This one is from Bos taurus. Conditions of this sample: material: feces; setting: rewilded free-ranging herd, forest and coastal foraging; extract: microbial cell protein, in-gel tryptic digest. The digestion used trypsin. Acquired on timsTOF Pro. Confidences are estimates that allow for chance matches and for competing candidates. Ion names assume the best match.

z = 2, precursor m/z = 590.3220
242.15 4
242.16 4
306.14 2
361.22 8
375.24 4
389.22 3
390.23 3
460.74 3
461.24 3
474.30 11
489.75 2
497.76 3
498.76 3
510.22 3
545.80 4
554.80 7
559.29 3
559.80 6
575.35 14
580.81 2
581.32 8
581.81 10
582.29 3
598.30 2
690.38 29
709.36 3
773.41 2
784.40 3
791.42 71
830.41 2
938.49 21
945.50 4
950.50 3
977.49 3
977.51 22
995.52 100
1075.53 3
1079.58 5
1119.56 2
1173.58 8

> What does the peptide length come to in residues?
Number of residues: 11.

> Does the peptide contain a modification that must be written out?
No, nothing to report.

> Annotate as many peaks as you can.
242.15,b3
306.14,int. GFT
361.22,a4
375.24,y3
389.22,b4
460.74,y8-H2O 2+
474.30,y4
489.75,y9-NH3 2+
545.80,y10-H2O 2+
554.80,y10 2+
575.35,y5
581.32,p-H2O 2+
581.81,p-NH3 2+
690.38,y6
773.41,y7-H2O
791.42,y7
938.49,y8
977.51,y9-H2O
995.52,y9

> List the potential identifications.
ALGFTDTVTVR 0.99

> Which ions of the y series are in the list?
y3, y4, y5, y6, y7, y8, y9 and y10.

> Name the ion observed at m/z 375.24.
The ion at m/z 375.24 is y3, corresponding to the last 3 residues (TVR), charge 1+.

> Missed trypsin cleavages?
No site was missed.

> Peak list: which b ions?
b3 and b4.